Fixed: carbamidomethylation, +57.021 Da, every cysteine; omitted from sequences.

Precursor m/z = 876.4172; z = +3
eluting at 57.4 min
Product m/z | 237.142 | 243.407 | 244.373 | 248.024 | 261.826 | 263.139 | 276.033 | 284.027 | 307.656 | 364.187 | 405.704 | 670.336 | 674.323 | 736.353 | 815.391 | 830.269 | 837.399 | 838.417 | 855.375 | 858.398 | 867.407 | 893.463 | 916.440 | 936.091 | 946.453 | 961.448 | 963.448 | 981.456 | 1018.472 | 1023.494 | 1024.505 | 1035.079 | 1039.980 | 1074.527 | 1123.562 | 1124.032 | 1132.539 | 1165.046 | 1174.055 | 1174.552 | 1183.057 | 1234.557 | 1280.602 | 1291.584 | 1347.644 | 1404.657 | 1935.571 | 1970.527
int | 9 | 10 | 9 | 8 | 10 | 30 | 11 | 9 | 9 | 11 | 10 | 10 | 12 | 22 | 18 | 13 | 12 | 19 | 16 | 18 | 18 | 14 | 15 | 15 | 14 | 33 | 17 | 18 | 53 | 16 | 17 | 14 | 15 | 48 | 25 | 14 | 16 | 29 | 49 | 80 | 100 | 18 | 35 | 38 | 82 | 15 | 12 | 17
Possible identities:
- IGMPENATFICIPTTSGTGSEVTPF (0.90)
Calculated mass: 2626.2295 Da
Bonds covered: 9 of 24
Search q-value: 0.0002
Peptide ends: one end was not made by the enzyme
Annotation: 1347.644 is b12 | 1074.527 is b10 | 1280.602 is y13 | 961.448 is b9 | 263.139 is y2 | 736.353 is y7 | 981.456 is y10 | 1234.557 is b11 | 963.448 is y10-H2O | 837.399 is y8 | 364.187 is y3

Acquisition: The material is from Staphylococcus aureus. Sample details: strain: USA300 JE2; material: cells; medium: tryptic soy agar with 100 mM MgCl2; time: 24 h growth; extract: streptavidin enrichment of probe-labelled proteins. For digestion, trypsin was used. Instrument and fragmentation method: LTQ Orbitrap, CID.